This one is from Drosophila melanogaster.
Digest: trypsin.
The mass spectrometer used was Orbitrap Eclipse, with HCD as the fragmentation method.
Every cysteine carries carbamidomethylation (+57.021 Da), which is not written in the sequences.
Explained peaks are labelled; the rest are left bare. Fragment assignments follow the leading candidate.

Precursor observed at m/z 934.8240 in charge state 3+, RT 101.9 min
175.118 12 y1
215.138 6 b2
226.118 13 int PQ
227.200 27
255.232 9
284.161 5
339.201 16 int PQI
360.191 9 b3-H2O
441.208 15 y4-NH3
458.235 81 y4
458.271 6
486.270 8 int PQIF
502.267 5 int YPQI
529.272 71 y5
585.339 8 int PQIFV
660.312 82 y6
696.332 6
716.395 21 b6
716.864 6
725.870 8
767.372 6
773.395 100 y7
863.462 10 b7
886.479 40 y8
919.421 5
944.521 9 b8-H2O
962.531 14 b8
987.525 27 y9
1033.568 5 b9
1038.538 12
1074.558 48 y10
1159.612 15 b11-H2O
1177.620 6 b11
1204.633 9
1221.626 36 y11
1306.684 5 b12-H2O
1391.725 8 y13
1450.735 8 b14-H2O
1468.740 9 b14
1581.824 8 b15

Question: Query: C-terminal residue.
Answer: It is arginine (R).

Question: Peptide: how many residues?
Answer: 26 residues.

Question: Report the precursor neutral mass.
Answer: Using (m/z − 1.00728) × 3, the mass is 2801.450 Da.

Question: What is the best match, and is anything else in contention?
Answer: LTYPQIFVAGSFSGLFSTLIMAPGER, probability 99%

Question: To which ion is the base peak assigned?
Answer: m/z: 773.395 | Ion: y7 | Description: the last 7 residues (IMAPGER), charge 1+

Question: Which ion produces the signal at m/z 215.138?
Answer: The peak at m/z 215.138 is the ion b2, which here means the first 2 residues (LT), charge 1+.

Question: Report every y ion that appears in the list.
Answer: y1, y4, y5, y6, y7, y8, y9, y10, y11 and y13.